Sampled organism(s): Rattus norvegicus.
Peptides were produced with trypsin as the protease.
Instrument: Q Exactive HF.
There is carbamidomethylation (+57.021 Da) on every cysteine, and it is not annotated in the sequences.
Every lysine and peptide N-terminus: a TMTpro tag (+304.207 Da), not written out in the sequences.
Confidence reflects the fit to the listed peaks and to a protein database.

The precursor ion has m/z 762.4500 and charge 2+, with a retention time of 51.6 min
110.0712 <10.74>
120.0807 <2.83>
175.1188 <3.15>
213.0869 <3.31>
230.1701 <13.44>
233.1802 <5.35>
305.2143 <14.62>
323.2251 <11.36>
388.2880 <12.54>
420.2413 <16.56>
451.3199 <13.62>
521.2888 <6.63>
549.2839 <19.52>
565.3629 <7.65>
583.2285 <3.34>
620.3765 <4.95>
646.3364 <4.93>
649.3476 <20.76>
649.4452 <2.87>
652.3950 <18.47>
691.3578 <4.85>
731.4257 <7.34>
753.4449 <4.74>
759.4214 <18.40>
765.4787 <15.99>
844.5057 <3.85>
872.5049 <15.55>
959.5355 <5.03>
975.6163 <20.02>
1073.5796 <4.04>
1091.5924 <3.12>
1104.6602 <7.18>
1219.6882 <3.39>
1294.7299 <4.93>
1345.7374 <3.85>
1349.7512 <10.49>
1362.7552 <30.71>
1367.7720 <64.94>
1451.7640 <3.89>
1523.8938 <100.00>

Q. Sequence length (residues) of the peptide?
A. Length: 8 residues.

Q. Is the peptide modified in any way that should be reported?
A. Modifications to report: none.

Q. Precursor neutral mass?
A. The expression (m/z − 1.00728) × 2 evaluates to 1522.885 Da.

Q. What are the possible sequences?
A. DEPILSNK
Conf.: 99%

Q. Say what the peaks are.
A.
451.32: y1
565.36: y2
652.40: y3
765.48: y4
975.62: y6
1104.66: y7
420.24: b1
549.28: b2
646.34: b3
759.42: b4
872.50: b5
959.54: b6
1073.58: b7
521.29: a2
731.43: a4
844.51: a5
753.44: precursor-H2O²⁺
1523.89: precursor
305.21: intact tag

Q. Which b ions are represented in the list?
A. b1, b2, b3, b4, b5, b6 and b7.